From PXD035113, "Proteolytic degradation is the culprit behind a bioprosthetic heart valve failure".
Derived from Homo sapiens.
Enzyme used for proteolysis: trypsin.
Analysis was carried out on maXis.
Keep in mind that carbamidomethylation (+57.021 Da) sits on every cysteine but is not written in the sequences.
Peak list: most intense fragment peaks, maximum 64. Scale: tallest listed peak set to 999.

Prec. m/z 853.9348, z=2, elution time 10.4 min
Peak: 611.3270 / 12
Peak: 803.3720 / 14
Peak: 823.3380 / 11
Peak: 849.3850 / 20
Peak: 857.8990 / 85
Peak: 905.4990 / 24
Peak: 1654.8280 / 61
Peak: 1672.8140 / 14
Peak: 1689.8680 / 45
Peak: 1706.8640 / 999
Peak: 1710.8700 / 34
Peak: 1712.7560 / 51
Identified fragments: 611.3270 (y5) | 803.3720 (b8) | 1706.8640 (precursor)
Best candidate: KGTVACGEPPVVEHAR
Confidence: low